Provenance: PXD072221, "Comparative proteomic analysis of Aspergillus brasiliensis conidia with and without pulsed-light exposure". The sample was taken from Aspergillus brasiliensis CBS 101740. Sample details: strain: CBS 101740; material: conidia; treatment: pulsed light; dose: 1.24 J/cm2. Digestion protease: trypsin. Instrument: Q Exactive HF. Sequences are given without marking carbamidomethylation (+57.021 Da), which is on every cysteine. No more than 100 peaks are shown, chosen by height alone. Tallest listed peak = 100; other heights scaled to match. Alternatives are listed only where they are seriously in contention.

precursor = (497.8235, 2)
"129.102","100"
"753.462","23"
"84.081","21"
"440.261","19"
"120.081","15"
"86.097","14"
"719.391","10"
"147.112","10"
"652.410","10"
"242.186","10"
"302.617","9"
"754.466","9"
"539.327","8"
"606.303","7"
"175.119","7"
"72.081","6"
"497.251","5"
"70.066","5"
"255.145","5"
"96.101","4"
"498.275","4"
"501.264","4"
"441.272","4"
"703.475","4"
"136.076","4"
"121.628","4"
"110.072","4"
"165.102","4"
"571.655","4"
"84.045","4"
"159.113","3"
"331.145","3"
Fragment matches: P immonium = 70.07, V immonium = 72.08, K-NH3 immonium = 84.08, L/I immonium = 86.10, y1 = 175.12, b2 = 242.19, y2-NH3 = 255.15, y4 = 440.26, y5 = 539.33, y6 = 652.41, y7 = 753.46, y7 isotope = 754.47
Ranked matches:
#1 LKTLVPAPR (confidence 99%)
Modifications: none
Error: -1.1 ppm
Source protein: 40S ribosomal protein S27 (ASPBRDRAFT_191493, A0A1L9V2T0)
Residues: 417-425
Protein's organism: Aspergillus brasiliensis
Precursor neutral mass: 993.632 Da